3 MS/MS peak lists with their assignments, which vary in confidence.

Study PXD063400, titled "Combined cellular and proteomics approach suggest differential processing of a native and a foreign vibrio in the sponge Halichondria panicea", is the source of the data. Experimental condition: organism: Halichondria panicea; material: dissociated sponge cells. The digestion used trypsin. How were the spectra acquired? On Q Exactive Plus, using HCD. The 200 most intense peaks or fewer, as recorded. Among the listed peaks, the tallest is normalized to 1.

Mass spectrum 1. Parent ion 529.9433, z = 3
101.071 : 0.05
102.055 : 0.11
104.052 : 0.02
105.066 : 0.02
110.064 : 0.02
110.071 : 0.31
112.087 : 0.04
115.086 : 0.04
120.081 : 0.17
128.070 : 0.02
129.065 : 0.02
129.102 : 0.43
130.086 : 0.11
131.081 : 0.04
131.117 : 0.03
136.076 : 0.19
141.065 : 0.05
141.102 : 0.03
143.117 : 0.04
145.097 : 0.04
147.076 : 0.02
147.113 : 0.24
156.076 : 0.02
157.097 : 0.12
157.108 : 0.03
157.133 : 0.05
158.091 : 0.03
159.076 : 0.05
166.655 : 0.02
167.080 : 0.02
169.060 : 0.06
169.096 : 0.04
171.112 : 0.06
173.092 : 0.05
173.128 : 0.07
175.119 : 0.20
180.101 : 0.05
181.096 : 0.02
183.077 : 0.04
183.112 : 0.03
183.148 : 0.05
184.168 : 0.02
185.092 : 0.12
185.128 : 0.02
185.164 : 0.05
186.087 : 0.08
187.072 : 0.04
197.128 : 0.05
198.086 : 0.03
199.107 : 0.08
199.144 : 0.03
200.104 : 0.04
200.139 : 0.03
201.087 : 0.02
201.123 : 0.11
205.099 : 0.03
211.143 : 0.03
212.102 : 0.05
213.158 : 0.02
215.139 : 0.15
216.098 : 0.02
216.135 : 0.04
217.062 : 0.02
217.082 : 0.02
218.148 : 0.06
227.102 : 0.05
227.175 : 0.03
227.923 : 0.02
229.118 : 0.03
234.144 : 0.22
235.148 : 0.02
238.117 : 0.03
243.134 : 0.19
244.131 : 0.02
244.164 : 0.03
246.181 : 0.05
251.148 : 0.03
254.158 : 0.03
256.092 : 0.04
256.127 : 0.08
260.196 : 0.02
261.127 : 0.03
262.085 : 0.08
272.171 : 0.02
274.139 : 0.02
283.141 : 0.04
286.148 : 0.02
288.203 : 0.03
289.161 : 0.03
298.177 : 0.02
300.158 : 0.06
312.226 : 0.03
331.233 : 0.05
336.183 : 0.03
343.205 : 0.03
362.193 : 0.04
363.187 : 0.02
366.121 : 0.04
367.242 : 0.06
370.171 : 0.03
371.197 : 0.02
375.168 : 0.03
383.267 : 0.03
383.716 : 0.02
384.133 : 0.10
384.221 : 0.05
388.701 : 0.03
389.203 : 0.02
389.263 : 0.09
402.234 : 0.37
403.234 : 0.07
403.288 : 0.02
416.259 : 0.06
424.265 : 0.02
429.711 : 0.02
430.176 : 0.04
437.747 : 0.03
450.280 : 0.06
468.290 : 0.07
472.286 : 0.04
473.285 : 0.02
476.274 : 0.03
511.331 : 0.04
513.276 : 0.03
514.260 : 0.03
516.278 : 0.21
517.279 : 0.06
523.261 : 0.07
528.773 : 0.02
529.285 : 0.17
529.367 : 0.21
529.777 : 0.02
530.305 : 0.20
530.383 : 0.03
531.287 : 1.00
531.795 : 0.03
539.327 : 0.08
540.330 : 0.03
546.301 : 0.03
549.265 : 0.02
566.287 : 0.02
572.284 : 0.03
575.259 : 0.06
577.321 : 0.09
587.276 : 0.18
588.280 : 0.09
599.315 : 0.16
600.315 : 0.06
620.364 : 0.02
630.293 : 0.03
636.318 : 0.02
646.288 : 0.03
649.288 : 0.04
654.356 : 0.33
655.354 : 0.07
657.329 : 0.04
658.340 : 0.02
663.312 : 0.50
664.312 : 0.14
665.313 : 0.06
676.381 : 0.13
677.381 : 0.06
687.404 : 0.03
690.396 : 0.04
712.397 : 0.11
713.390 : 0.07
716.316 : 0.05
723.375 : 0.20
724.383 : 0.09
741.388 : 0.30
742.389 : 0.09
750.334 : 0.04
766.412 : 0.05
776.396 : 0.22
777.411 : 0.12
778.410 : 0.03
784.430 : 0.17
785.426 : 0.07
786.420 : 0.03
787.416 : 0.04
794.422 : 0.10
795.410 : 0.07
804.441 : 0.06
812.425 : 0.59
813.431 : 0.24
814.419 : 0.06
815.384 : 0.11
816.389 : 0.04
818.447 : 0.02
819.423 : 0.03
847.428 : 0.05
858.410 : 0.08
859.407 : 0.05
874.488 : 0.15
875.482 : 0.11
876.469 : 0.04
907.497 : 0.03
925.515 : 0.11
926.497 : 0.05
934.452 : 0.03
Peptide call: RPISAESAIM(+15.99)NPASK - 99%
Mods: oxidation on M10; Precursor error: -0.4 ppm; Share of listed intensity explained: 41%; Order not fixed by the main ion series: R1-P2, S4-E6, P12-A13
Explained peaks:
147.113: y1
234.144: y2
402.234: y4
516.278: y5
663.312: y6
776.396: y7
388.701: y7²⁺
847.428: y8
254.158: b2
367.242: b3
654.356: b6
741.388: b7
371.197: b7²⁺
812.425: b8
925.515: b9
129.102: y1-H2O
130.086: y1-NH3
216.135: y2-H2O
384.221: y4-H2O
599.315: y6-CH4SO
646.288: y6-NH3
712.397: y7-CH4SO
175.119: b3-H2O²⁺
723.375: b7-H2O
362.193: b7-H2O²⁺
907.497: b9-H2O
713.390: a7
784.430: a8
238.117: internal-PAS-H2O
256.127: internal-PAS
283.141: internal-NPA
298.177: internal-PIS
370.171: internal-NPAS
375.168: internal-IM(+15.99)N
430.176: internal-M(+15.99)NPA
102.055: immonium E
104.052: immonium M
112.087: immonium R-NH3
235.148: y2 isotope
389.203: y7²⁺ isotope
403.234: y4 isotope
517.279: y5 isotope
600.315: y6-CH4SO isotope
655.354: b6 isotope
664.312: y6 isotope
665.313: y6 2nd isotope
724.383: b7-H2O isotope
742.389: b7 isotope
813.431: b8 isotope

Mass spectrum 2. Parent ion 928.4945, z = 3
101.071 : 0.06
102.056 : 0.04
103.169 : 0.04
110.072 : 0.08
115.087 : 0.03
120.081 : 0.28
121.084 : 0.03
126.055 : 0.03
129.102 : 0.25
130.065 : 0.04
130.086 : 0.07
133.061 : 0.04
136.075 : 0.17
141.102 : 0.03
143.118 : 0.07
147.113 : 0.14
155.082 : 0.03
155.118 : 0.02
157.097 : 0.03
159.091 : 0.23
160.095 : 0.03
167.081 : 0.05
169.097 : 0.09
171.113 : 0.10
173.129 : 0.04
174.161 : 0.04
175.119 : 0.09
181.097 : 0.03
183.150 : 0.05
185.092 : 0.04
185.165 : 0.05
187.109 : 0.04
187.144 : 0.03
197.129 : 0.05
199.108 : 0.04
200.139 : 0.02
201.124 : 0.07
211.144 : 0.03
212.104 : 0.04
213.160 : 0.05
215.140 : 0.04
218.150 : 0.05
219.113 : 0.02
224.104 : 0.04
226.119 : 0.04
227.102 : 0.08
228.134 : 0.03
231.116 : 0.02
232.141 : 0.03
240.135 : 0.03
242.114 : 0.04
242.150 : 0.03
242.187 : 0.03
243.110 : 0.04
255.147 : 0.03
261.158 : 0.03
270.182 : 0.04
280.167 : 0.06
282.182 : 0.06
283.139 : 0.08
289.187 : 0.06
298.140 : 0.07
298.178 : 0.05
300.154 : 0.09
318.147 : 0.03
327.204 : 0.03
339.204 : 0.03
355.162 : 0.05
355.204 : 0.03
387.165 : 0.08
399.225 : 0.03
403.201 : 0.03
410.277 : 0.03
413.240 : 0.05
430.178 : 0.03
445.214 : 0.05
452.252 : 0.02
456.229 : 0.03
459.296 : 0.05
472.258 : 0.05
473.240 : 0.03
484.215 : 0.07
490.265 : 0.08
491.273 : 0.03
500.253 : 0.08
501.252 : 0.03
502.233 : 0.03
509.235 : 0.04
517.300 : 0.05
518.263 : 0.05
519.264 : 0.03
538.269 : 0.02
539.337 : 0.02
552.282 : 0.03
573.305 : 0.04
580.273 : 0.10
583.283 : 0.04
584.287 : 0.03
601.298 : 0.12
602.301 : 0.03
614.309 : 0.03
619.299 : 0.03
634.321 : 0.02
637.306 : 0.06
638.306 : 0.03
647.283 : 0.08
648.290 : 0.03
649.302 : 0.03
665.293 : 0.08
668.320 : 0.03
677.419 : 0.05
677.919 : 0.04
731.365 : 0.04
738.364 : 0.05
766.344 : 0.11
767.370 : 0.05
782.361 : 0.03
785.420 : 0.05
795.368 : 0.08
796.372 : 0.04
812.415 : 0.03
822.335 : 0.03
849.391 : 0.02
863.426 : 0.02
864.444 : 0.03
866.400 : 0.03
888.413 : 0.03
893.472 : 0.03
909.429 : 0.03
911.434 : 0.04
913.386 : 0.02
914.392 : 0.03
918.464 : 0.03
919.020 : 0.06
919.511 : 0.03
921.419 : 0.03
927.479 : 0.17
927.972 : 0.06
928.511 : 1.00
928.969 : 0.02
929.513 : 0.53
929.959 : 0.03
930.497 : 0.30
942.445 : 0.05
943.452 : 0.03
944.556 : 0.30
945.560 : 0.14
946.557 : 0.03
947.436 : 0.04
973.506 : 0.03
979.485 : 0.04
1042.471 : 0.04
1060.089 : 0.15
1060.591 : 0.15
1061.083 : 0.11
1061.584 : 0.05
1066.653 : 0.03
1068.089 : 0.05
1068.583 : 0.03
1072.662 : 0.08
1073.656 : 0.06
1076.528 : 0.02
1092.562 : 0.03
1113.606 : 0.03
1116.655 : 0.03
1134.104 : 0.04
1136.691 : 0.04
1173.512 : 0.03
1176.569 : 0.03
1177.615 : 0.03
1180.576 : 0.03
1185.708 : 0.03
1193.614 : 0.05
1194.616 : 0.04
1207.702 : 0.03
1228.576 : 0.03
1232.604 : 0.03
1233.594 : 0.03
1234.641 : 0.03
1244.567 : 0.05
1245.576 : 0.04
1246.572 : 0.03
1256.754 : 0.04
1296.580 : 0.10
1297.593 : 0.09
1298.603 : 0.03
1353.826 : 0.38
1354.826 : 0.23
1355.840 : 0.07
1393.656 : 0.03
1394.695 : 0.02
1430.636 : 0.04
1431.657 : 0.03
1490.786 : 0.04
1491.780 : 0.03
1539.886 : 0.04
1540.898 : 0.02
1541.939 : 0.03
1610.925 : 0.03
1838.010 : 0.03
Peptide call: none found

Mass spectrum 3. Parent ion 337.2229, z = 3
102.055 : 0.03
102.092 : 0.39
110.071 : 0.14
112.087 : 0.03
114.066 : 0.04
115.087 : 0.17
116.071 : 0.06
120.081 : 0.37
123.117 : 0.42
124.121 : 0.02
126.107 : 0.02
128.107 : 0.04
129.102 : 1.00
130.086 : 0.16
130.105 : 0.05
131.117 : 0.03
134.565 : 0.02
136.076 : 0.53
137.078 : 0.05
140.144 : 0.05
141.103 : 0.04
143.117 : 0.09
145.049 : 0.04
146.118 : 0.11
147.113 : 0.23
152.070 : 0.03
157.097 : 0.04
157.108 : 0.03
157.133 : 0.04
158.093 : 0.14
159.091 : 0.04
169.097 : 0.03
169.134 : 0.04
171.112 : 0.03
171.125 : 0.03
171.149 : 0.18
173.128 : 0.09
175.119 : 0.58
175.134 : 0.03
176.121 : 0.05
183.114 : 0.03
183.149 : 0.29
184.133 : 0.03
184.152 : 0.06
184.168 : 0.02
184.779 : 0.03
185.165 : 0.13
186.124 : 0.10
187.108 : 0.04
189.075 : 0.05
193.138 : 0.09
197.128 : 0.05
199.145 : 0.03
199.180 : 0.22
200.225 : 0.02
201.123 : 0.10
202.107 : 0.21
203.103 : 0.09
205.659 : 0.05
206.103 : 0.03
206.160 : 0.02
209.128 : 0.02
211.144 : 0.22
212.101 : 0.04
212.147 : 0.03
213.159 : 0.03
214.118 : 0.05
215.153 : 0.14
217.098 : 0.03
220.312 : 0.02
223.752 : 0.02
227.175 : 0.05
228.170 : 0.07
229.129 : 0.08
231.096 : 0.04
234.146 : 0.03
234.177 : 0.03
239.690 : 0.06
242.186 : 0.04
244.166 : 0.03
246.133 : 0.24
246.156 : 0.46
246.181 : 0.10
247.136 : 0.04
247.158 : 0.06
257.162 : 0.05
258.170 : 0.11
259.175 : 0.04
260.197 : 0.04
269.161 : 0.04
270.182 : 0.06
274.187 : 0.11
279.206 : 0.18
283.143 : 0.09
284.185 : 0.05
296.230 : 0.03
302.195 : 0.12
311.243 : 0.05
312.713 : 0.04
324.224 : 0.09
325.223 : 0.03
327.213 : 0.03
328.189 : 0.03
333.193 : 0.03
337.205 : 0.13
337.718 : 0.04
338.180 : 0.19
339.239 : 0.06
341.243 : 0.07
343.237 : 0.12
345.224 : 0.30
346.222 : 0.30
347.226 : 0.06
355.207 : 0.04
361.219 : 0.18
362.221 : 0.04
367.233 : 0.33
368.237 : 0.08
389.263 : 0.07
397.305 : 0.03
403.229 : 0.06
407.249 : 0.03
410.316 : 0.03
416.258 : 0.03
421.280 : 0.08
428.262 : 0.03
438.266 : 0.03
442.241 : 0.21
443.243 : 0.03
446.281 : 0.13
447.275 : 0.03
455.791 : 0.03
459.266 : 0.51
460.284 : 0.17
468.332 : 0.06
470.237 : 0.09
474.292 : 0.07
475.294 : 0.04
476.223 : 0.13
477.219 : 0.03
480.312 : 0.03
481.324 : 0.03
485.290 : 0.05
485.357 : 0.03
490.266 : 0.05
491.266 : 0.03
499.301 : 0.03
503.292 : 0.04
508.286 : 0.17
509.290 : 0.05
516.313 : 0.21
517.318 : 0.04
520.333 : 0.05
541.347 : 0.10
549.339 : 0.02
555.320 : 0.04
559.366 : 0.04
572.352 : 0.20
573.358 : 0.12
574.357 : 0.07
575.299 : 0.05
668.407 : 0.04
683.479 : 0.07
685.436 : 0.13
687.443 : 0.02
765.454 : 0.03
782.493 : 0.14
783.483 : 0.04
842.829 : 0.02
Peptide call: VKPLLNVAR - 98%
Mods: none; Precursor error: +2.4 ppm; Share of listed intensity explained: 23%; Order not fixed by the main ion series: none
Explained peaks:
175.119: y1
246.156: y2
345.224: y3
459.266: y4
572.352: y5
685.436: y6
782.493: y7
455.791: y8²⁺
228.170: b2
325.223: b3
157.108: y1-H2O
158.093: y1-NH3
229.129: y2-NH3
327.213: y3-H2O
442.241: y4-NH3
555.320: y5-NH3
668.407: y6-NH3
765.454: y7-NH3
211.144: b2-NH3
421.280: b4-NH3
339.239: internal-KPL
112.087: immonium R-NH3
176.121: y1 isotope
212.147: b2-NH3 isotope
247.158: y2 isotope
443.243: y4-NH3 isotope
573.358: y5 isotope
574.357: y5 2nd isotope